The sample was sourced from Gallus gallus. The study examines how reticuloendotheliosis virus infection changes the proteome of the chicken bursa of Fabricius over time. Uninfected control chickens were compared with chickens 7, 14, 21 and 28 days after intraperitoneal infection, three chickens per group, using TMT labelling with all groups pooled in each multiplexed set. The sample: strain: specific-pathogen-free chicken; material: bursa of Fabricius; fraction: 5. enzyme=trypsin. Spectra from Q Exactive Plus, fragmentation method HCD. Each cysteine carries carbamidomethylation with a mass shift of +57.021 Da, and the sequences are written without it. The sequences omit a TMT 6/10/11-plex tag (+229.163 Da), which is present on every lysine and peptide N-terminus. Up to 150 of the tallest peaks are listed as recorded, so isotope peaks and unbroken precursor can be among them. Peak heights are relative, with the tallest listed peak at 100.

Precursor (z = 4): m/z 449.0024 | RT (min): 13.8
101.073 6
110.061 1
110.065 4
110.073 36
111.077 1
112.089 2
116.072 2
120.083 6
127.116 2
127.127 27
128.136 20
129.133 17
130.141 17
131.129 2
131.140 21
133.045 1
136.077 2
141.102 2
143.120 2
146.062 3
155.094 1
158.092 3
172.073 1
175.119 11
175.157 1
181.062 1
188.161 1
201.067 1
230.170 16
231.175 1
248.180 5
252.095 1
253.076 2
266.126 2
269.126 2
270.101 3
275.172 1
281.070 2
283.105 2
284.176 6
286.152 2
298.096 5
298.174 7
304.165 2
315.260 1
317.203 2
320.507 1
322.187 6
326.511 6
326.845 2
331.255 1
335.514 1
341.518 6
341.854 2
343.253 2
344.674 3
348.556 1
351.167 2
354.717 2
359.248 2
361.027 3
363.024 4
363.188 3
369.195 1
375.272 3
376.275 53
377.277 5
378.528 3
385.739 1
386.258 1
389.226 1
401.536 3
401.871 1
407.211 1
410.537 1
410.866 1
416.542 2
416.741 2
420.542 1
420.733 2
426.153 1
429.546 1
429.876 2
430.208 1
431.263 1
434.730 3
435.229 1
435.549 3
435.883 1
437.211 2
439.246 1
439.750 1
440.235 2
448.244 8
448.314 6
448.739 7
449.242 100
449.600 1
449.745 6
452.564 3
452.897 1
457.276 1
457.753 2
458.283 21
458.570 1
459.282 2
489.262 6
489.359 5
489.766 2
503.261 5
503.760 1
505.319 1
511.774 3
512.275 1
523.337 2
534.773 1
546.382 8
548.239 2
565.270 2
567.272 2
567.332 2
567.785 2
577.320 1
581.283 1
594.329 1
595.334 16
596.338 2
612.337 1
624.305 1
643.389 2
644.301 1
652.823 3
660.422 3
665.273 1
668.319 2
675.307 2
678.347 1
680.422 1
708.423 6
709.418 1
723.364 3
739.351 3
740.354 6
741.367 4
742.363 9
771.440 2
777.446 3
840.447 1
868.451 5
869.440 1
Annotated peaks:
| m/z | ion |
|---|---|
| 110.073 | imm(H) |
| 111.077 | imm(H) iso1 |
| 127.127 | reporter |
| 128.136 | reporter |
| 129.133 | reporter |
| 130.141 | reporter |
| 131.140 | reporter |
| 172.073 | NG internal |
| 230.170 | tag ion |
| 231.175 | tag ion iso1 |
| 266.126 | HQ internal |
| 270.101 | CH-CO internal |
| 298.096 | CH internal |
| 298.174 | b3 2+ |
| 315.260 | a1 |
| 343.253 | b1 |
| 354.717 | b4 2+ |
| 359.248 | y1-NH3 |
| 376.275 | y1 |
| 377.277 | y1 iso1 |
| 378.528 | b7 3+ |
| 416.542 | b8 3+ |
| 426.153 | CHQ internal |
| 434.730 | b5 2+ |
| 435.229 | b5 2+ iso1 |
| 435.549 | b9 3+ |
| 435.883 | b9 3+ iso1 |
| 458.283 | b2 |
| 459.282 | b2 iso1 |
| 489.359 | y2 |
| 503.261 | b6 2+ |
| 503.760 | b6 2+ iso1 |
| 534.773 | y7-NH3 2+ |
| 546.382 | y3 |
| 548.239 | HICH internal |
| 595.334 | b3 |
| 596.338 | b3 iso1 |
| 624.305 | b8 2+ |
| 643.389 | y4-NH3 |
| 644.301 | b9-NH3 2+ |
| 652.823 | b9 2+ |
| 660.422 | y4 |
| 708.423 | b4 |
| 868.451 | b5 |
Candidate peptides: {"IDHICHQNGIK": "99%"}
Mods: only the fixed ones | Chemical formula: C72[13C]8H131N21[15N]2O21S | Calculated monoisotopic mass: 1791.9820 Da | Error: -0.8 ppm | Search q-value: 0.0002 | From protein: SUMO-activating enzyme subunit 1 (CCDC9, A0A8V0Y3F7) | Measured neutral mass: 1791.980 Da